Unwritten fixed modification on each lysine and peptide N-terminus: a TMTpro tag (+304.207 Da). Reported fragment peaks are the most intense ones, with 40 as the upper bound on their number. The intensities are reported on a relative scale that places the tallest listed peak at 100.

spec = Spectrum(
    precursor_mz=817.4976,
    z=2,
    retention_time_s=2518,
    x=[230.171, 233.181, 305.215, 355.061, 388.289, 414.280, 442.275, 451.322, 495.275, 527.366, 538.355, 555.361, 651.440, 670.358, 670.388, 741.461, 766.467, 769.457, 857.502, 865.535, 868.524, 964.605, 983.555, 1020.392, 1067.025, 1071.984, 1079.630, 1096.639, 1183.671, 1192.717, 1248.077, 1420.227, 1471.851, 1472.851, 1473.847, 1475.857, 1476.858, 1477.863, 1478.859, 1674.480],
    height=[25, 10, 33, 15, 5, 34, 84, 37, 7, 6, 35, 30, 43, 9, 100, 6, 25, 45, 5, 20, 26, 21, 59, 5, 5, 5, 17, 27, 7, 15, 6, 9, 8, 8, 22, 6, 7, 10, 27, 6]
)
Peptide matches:
1) HLDVVDLSK - 0.99
PTMs: only the fixed ones | Elemental formula: C61[13C]14H126N14[15N]4O21 | Source protein: Leucine-rich repeat-containing protein 57 (Lrrc57, Q9D1G5) | Protein positions: 132-140 | Residues the ladder does not order: none
Peak identities:
| m/z | ion |
|---|---|
| 305.215 | tag ion |
| 414.280 | a1 |
| 442.275 | b1 |
| 451.322 | y1 |
| 527.366 | a2 |
| 538.355 | y2 |
| 555.361 | b2 |
| 651.440 | y3 |
| 670.388 | b3 |
| 741.461 | a4 |
| 766.467 | y4 |
| 769.457 | b4 |
| 865.535 | y5 |
| 868.524 | b5 |
| 964.605 | y6 |
| 983.555 | b6 |
| 1079.630 | y7 |
| 1096.639 | b7 |
| 1183.671 | b8 |
| 1192.717 | y8 |

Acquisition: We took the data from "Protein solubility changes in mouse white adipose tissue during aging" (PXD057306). The origin of the sample is Mus musculus. Sample conditions: run type: fraction series; material: white adipose tissue; fraction: basic pH reverse phase fraction 34. enzyme=trypsin. Data were collected with HCD fragmentation on Q Exactive HF.